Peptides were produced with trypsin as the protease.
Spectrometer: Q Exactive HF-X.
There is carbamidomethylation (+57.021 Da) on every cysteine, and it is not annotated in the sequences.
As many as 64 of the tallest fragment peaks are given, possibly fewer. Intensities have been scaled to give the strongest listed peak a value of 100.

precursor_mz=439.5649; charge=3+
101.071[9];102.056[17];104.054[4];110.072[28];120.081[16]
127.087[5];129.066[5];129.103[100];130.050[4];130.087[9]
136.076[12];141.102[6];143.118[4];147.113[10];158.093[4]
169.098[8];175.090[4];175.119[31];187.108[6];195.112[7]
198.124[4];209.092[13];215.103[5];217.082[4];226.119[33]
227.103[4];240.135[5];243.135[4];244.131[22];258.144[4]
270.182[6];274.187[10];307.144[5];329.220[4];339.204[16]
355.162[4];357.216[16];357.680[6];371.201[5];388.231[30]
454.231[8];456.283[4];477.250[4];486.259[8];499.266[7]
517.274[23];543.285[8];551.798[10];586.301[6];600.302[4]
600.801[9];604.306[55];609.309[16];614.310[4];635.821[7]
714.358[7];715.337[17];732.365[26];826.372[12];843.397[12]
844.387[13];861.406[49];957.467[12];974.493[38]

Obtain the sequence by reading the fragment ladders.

The neutral mass calculated from the precursor m/z 439.5649 and charge 3+ is 1315.673 Da.

From a start of water plus a proton (19.018), the y ions read from the C-terminal end:
y1 175.119: +156.101 = R
y2 274.187: +99.068 = V
y3 388.231: +114.044 = N
y4 517.274: +129.043 = E
y5 604.306: +87.032 = S
y6 732.365: +128.059 = Q
y7 861.406: +129.041 = E
y8 974.493: +113.087 = L/I
MH+ exceeds the last y ion by 342.19, corresponding to a mass that would fit R + W

b series, read from the N-terminus, beginning at a proton (1.007):
b2 215.103: +214.096 = a mass that would fit D + V
b4 456.283: +241.180 = a mass that would fit K + L/I

Given the precursor mass, the b ion at 215.103 and the y ion at 974.493 break bonds that are 128.09 apart: K

Together the steps give <214.096>KLEQSENVR, with each open stretch written as its mass. Any L could be I.

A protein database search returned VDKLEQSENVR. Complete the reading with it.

VD weighs 214.095, for the gap of 214.096.
Total: 1315.673 Da calculated, 1315.673 Da from the precursor.

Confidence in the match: 99%
Matched peaks: 101.071 imm Q | 102.056 imm E | 158.093 y1-NH3 | 175.119 y1 | 187.108 a2 | 215.103 b2 | 217.082 internal-SE | 243.135 internal-LE | 244.131 internal-DK | 274.187 y2 | 357.216 internal-DKL | 357.680 y6-H2O²⁺ | 371.201 y3-NH3 | 388.231 y3 | 456.283 b4 | 486.259 internal-DKLE | 499.266 y4-H2O | 517.274 y4 | 543.285 y9-NH3²⁺ | 551.798 y9²⁺ | 586.301 y5-H2O | 600.302 y10-H2O²⁺ | 600.801 y10-NH3²⁺ | 604.306 y5 | 609.309 y10²⁺ | 714.358 y6-H2O | 715.337 y6-NH3 | 732.365 y6 | 843.397 y7-H2O | 844.387 y7-NH3 | 861.406 y7 | 957.467 y8-NH3 | 974.493 y8